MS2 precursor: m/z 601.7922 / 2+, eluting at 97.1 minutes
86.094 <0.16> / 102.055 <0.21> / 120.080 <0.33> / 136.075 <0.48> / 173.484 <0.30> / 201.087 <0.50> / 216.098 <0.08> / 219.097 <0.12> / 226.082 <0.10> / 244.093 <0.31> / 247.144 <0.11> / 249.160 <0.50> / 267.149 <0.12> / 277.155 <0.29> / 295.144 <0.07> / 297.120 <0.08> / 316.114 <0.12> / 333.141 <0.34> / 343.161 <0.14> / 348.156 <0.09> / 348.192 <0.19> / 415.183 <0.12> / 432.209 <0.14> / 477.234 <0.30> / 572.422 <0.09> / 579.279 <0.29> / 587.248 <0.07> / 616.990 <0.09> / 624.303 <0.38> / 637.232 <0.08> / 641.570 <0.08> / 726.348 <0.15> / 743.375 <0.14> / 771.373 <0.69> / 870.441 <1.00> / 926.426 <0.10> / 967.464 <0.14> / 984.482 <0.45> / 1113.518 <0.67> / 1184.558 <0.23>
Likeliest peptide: YLAEFFVNEA
Probability correct: 0.99
Chemical formula: C58H79N11O17; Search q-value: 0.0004; Taxon: Homo sapiens; Neutral mass: 1201.570 Da; Order not fixed by the main ion series: Y1-L2
Ions assigned:
86.09 Imm-L/I
102.06 Imm-E
120.08 Imm-F
136.08 Imm-Y
201.09 y2-H2O
216.10 NE-CO internal
219.10 y2
226.08 NE-H2O internal
244.09 NE internal
247.14 FV internal
249.16 a2
267.15 FF-CO internal
277.16 b2
295.14 FF internal
316.11 y3-NH3
333.14 y3
343.16 VNE internal
348.16 AEF internal
348.19 b3
415.18 y4-NH3
432.21 y4
477.23 b4
579.28 y5
624.30 b5
726.35 y6
743.38 a6
771.37 b6
870.44 b7
926.43 y8
967.46 b8-NH3
984.48 b8
1113.52 b9

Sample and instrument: Sample source (organism): Homo sapiens. Experimental condition: run type: fraction series; strain: SK-N-MC expressing HLA-A*02:01; material: cells; health: Ewing sarcoma; treatment: untreated; extract: HLA class I peptides (bb7.2 immunoprecipitation); fraction: 2. Protease: none. The instrument used was Orbitrap Fusion.